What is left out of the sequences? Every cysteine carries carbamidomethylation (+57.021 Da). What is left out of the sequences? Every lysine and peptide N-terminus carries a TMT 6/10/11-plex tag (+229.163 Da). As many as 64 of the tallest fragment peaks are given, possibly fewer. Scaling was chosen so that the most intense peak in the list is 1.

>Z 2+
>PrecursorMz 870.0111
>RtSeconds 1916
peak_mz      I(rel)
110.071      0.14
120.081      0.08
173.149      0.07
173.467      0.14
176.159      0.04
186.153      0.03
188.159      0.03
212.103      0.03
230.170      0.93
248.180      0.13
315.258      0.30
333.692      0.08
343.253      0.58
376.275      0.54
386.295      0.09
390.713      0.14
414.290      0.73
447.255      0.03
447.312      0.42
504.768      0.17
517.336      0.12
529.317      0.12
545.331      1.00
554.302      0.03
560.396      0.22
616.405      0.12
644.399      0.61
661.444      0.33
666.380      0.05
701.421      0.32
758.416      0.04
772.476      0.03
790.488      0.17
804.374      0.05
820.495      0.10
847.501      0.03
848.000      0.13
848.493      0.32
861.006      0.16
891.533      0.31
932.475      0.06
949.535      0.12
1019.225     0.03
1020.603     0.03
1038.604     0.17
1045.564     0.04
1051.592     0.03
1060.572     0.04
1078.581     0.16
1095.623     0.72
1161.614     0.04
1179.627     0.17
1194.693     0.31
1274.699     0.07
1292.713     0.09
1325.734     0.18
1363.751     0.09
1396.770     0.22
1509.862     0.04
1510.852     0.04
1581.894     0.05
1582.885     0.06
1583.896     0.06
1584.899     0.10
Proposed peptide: LAMVGFTETLAK
Certainty: very strong
Modifications: only the fixed ones
Molecular formula: C74[13C]8H137N15[15N]2O21S
Matched intensity: 83%
Bonds covered: 11 of 11
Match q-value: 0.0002
From protein: Peroxisomal hydratase-dehydrogenase-epimerase (CTHT_0039010, G0S3V4)
Location: 168-179
Measured neutral mass: 1738.008 Da
Order not fixed by the main ion series: none
Peaks accounted for: b3 (545.33) | intact tag (230.17) | b2 (414.29) | y8 (1095.62) | b4 (644.40) | b1 (343.25) | y1 (376.28) | y2 (447.31) | y4 (661.44) | b6 (848.49) | b5 (701.42) | y9 (1194.69) | y6 (891.53) | a1 (315.26) | y11 (1396.77) | y3 (560.40) | y10 (1325.73) | b9 (1179.63) | y7 (1038.60) | y5 (790.49) | b8 (1078.58) | prec-H2O 2+ (861.01) | a4 (616.41) | b7 (949.54) | a3 (517.34) | a6 (820.50) | a2 (386.30) | b10 (1292.71) | b11 (1363.75) | immonium F (120.08) | b10-H2O (1274.70) | b9-H2O (1161.61) | b8-H2O (1060.57) | y5-H2O (772.48)

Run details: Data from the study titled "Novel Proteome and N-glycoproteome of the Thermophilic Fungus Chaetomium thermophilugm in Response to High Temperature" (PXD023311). Taxonomy: Thermochaetoides thermophila. Sample details: strain: CGMCC 3.17990; material: mycelium; medium: CCM medium; time: 3 days growth; temperature: 30, 50 and 55 °C mixed in one TMT set; fraction: 3. Proteolysis was carried out with trypsin. Instrument and fragmentation method: Q Exactive Plus, HCD.